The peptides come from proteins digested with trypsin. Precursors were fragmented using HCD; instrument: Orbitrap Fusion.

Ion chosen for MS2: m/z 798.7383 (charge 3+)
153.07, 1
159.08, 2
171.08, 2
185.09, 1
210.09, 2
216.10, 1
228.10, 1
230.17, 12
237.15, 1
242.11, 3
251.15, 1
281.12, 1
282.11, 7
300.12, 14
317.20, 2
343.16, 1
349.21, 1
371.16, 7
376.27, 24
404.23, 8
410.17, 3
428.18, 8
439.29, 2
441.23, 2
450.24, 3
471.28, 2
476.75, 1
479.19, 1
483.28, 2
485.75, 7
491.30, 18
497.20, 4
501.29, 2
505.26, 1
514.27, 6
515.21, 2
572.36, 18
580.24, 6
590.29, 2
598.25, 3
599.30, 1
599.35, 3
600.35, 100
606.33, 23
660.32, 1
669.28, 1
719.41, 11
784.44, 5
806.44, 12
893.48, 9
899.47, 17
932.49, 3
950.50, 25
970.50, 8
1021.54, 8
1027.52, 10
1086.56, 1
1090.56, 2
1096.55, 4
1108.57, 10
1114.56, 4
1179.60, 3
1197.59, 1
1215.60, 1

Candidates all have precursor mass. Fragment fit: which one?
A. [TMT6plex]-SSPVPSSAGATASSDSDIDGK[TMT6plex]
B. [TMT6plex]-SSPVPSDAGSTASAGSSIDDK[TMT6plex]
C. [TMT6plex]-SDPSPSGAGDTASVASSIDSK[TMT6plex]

Answer: B
Matched b and y fragment ions: 6 for A, 20 for B and 2 for C.

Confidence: confident, 99%
Ions assigned: b4 = 600.35, y7 = 950.50, y1 = 376.27, y3 = 606.33, a4 = 572.36, y2 = 491.30, b7 = 899.47, internal PSD = 300.12, tag ion = 230.17, y5 = 806.44, y4 = 719.41, b9 = 1027.52, y9 = 1108.57, y6 = 893.48, b2 = 404.23, b8 = 970.50, internal PSDAG = 428.18, y8 = 1021.54, internal PSDA = 371.16, internal PSD-H2O = 282.11, b6 = 784.44, b10 = 1114.56, b10-H2O = 1096.55, y10 = 1179.60, y7-H2O = 932.49, b1 = 317.20, y9-H2O = 1090.56, b3 = 501.29, internal AS = 159.08, internal PSDAGS = 515.21, b3-H2O = 483.28, b11-H2O = 1197.59, y2-H2O 2+ = 237.15, internal AGS = 216.10, internal SP = 185.09, b11 = 1215.60, a10 = 1086.56